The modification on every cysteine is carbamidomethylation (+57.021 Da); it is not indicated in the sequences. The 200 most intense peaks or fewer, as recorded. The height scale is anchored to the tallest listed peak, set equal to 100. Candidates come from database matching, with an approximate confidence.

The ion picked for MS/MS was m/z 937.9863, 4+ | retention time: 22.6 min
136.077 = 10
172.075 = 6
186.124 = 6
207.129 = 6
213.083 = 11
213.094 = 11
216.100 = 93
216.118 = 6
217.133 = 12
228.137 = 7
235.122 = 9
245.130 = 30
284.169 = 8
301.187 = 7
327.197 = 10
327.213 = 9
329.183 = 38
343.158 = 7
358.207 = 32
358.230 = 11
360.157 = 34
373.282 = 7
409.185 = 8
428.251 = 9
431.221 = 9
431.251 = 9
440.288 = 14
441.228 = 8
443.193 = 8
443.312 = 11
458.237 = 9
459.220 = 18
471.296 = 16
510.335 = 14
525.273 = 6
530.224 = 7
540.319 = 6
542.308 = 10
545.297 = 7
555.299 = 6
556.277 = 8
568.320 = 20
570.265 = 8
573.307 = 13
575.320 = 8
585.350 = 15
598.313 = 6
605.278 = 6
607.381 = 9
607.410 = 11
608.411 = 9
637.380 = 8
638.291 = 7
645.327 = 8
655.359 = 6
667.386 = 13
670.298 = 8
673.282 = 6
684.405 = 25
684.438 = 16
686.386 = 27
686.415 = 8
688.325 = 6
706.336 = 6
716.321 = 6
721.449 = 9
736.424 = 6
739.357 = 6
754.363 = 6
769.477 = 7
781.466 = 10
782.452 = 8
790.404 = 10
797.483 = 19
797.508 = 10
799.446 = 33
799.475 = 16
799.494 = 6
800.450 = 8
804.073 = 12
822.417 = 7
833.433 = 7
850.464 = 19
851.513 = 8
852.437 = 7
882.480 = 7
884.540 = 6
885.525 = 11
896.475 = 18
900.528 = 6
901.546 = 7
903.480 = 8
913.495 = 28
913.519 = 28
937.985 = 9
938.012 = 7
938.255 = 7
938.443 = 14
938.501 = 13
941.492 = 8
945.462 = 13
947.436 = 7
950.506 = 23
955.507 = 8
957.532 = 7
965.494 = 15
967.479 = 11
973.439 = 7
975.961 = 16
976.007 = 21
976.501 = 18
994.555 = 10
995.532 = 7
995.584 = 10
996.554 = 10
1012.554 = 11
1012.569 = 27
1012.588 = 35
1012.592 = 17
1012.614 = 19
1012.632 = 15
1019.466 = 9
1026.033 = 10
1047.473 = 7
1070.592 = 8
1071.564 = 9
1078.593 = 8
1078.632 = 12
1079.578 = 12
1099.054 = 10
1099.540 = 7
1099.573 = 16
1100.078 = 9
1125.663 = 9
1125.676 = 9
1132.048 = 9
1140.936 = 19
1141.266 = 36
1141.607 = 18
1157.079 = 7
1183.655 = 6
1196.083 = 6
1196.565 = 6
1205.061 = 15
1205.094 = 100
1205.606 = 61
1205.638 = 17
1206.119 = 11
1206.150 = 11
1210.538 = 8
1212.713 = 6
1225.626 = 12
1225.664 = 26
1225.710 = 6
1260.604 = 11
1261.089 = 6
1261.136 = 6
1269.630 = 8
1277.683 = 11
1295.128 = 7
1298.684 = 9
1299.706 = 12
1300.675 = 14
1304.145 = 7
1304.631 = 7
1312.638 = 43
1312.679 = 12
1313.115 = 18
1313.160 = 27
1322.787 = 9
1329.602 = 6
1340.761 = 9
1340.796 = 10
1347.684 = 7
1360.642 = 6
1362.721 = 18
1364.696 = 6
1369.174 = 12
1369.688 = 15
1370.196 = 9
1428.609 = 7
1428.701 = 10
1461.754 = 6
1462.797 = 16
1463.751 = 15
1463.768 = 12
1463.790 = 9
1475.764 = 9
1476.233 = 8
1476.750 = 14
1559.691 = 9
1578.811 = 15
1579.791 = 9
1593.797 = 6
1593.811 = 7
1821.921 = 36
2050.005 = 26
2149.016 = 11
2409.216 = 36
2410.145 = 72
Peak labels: b2 = 216.100 | internal-PF-CO = 217.133 | internal-NI = 228.137 | internal-PH = 235.122 | internal-PF = 245.130 | y7+++ = 284.169 | a3 = 301.187 | b3 = 329.183 | internal-PDF = 360.157 | y3 = 373.282 | internal-VLSQ = 428.251 | internal-LINV = 440.288 | internal-IPFL = 471.296 | y4 = 510.335 | b5-H2O = 555.299 | b5-NH3 = 556.277 | b5 = 573.307 | y5 = 607.381 | b6 = 686.386 | y6 = 721.449 | b7-H2O = 781.466 | b7-NH3 = 782.452 | b7 = 799.475 | y7 = 850.464 | a8 = 885.525 | b8-NH3 = 896.475 | b8 = 913.519 | precursor++++ = 937.985 | y8 = 965.494 | y17-NH3++ = 967.479 | b9-H2O = 994.555 | b9 = 1012.588 | y9 = 1078.593 | y19++ = 1099.054 | b10 = 1125.663 | y30+++ = 1140.936 | y30+++ M+1 = 1141.266 | y30+++ M+2 = 1141.607 | y21-H2O++ = 1196.083 | y21-NH3++ = 1196.565 | y21++ = 1205.094 | y21++ M+1 = 1205.606 | b11 = 1212.713 | y10 = 1225.664 | y22-NH3++ = 1260.604 | y23-NH3++ = 1304.145 | y23++ = 1312.638 | b12 = 1340.761 | y24-NH3++ = 1360.642 | y11 = 1362.721 | y24++ = 1369.174 | y12 = 1463.768 | y26++ = 1475.764 | y13 = 1578.811 | y28-H2O++ = 1579.791 | y16 = 1821.921 | y18 = 2050.005 | y21 = 2409.216
Candidate: TNIPFLINVLSQPDFVEGSVDTHFIDENPHLLK
Probability: 99%
Chemical formula: C172H262N42O52; Backbone bonds with an ion: 24 of 32; Residues whose order the peaks leave open: T1-N2, P4-F5, P13-D14, V16-E17, G18-V20, L31-K33

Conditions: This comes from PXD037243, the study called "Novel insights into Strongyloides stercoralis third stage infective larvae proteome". The sample is from Strongyloides stercoralis. The study characterises the proteome of Strongyloides stercoralis infective third-stage larvae (iL3) cultured from the stool of an infected person. Identified proteins were annotated by GO and InterPro terms and screened for low homology and predicted B-cell epitopes to propose serodiagnostic candidates. There is no comparison between conditions. The enzyme used for digestion was trypsin. Measurements were performed with TripleTOF 5600 as the instrument.